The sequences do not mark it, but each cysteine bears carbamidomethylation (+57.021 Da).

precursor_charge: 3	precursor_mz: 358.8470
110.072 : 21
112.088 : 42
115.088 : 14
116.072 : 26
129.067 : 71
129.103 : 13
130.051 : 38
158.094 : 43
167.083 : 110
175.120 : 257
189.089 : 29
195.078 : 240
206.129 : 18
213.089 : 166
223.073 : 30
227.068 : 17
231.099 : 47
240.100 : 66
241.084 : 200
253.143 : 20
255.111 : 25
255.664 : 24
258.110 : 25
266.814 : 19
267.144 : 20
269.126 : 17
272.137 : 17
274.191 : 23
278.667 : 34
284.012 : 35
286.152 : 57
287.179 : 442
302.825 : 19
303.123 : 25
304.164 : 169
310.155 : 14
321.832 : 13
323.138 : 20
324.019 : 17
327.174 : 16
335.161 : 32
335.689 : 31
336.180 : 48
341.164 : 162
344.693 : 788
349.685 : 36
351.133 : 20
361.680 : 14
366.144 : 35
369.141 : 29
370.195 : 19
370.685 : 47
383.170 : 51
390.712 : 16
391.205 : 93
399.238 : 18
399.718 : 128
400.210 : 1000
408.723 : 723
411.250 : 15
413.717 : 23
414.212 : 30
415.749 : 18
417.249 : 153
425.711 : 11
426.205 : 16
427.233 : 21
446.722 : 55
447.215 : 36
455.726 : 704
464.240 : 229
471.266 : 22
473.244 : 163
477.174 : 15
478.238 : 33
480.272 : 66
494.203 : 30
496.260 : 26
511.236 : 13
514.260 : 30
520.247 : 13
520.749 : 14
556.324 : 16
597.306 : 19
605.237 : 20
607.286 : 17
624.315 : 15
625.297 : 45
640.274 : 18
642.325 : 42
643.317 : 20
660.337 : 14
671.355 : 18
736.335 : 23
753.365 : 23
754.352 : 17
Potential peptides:
1) EEQDRLER (very strong)
Chemical formula: C42H71N15O18 | Calculated monoisotopic mass: 1073.5102 Da | Precursor error: +8.4 ppm | Backbone bonds with an ion: 7 of 7 | Protein: MAP7 domain-containing protein 2 (MAP7D2, Q96T17) | Protein positions: 426-433 | Organism: Homo sapiens
Labelled peaks:
* 175.120 = y1
* 304.164 = y2
* 417.249 = y3
* 287.179 = y4^2
* 344.693 = y5^2
* 408.723 = y6^2
* 473.244 = y7^2
* 158.094 = y1-NH3
* 286.152 = y2-H2O
* 399.238 = y3-H2O
* 556.324 = y4-NH3
* 278.667 = y4-NH3^2
* 671.355 = y5-NH3
* 335.689 = y5-H2O^2
* 336.180 = y5-NH3^2
* 399.718 = y6-H2O^2
* 400.210 = y6-NH3^2
* 464.240 = y7-H2O^2
* 241.084 = b2-H2O
* 369.141 = b3-H2O
* 640.274 = b5-H2O
* 753.365 = b6-H2O
* 231.099 = a2
* 240.100 = internal-EQ-H2O
* 258.110 = internal-EQ
* 272.137 = internal-DR
* 112.088 = immonium R-NH3

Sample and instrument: The sample was obtained from Homo sapiens. Protein digestion was performed with trypsin. Ion dissociation was performed by HCD.